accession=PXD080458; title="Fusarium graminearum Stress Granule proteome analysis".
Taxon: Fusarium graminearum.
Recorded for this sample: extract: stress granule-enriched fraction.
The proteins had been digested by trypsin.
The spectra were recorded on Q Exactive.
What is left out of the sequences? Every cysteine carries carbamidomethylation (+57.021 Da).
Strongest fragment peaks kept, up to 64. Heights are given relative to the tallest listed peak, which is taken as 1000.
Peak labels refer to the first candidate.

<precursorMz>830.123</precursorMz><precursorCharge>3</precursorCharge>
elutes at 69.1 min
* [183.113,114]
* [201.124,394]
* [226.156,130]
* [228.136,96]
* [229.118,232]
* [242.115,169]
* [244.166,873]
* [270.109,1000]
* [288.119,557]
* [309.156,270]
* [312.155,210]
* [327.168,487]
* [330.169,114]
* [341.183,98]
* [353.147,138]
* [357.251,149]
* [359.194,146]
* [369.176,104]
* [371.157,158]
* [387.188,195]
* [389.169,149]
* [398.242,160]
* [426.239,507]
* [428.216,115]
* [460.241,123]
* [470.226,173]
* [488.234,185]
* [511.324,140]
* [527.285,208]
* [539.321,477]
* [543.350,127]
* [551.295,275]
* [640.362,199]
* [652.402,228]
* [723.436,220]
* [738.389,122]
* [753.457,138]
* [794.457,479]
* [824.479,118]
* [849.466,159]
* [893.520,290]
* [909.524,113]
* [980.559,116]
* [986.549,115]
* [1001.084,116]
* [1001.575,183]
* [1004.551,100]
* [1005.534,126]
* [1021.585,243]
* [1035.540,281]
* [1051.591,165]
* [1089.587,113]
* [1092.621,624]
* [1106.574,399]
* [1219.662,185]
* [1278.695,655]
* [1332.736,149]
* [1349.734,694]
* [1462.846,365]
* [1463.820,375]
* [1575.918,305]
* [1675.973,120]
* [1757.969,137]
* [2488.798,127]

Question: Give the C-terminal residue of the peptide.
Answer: Lysine (K)

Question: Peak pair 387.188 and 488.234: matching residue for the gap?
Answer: The gap equals 101.046 and corresponds to threonine (T), which has a residue mass of 101.048.

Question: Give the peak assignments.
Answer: {"270.11": "b3-H2O", "244.17": "y2", "1349.73": "y13", "1278.70": "y12", "1092.62": "y11", "288.12": "b3", "426.24": "PTQV internal", "327.17": "PTQ internal", "794.46": "y8", "539.32": "PTQVL internal", "201.12": "VT internal", "1575.92": "y15", "893.52": "y9", "309.16": "PTQ-H2O internal", "1021.59": "y10", "229.12": "EV internal", "652.40": "PTQVLL internal", "312.16": "TEV-H2O internal", "387.19": "b4", "488.23": "b5", "470.23": "b5-H2O", "1051.59": "y20^2+", "357.25": "y3", "359.19": "a4", "226.16": "y2-H2O", "543.35": "y5", "460.24": "a5", "428.22": "TPTQ internal", "183.11": "VT-H2O internal", "330.17": "TEV internal", "369.18": "b4-H2O", "1004.55": "y10-NH3", "228.14": "QV internal"}

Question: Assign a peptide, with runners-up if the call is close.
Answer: GTEVTPTQVLLAWAQVGGHSVIPK
Chance of being right: 99%
Competing matches: n/a

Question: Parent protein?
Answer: NADP-dependent oxidoreductase domain-containing protein (FUG_LOCUS211449, A0A2H3GWQ3, Gibberella zeae), residues 251 to 274.

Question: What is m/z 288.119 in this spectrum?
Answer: m/z 288.119 is b3: the first 3 residues (GTE), charge 1+.

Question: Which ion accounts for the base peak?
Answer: What appears at m/z 270.109 is b3-H2O, namely the first 3 residues (GTE), charge 1+ after loss of water.

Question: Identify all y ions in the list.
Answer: y2, y3, y5, y8, y9, y10, y11, y12, y13, y15 and y20.